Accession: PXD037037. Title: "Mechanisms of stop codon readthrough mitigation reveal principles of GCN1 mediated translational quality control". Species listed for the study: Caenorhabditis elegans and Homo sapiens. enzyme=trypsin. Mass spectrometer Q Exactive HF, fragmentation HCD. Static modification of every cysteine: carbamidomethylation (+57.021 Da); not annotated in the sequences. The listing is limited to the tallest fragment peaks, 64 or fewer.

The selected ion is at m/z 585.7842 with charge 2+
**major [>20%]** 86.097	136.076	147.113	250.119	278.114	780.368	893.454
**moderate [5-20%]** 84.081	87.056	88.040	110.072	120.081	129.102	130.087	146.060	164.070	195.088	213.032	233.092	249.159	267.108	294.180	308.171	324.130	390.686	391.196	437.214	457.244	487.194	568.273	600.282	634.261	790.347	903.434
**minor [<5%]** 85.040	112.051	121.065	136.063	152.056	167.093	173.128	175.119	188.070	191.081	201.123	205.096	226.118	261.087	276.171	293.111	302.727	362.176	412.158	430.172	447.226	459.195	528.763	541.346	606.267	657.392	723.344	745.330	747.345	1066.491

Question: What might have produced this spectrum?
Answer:
* NYIGHEYFK | confident

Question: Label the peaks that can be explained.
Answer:
a2: 250.12
immonium Y: 136.08
y6: 780.37
immonium L/I: 86.10
b2: 278.11
y1: 147.11
y7: 893.45
int(GHE): 324.13
y1-H2O: 129.10
y1-NH3: 130.09
immonium H: 110.07
int(GH): 195.09
int(GHEY): 487.19
y3: 457.24
immonium F: 120.08
immonium K-NH3: 84.08
int(IGHE): 437.21
y2: 294.18
b3: 391.20
y6++: 390.69
a1: 87.06
int(HE): 267.11
int(IGH): 308.17
y4-H2O: 568.27
y5: 723.34
y5++: 362.18
y7++: 447.23
int(HEY): 430.17
b2-NH3: 261.09
int(HEY-H2O): 412.16
y2-H2O: 276.17
y8++: 528.76
int(EY): 293.11
int(GH-CO): 167.09

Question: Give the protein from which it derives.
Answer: NADH dehydrogenase [ubiquinone] 1 alpha subcomplex subunit 10, mitochondrial (nuo-4, Q21233, Caenorhabditis elegans), residues 195 to 203.

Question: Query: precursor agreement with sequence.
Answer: Using the theoretical m/z of 585.7826, one obtains an error of +2.8 ppm.

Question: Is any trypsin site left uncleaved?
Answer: Count: 0.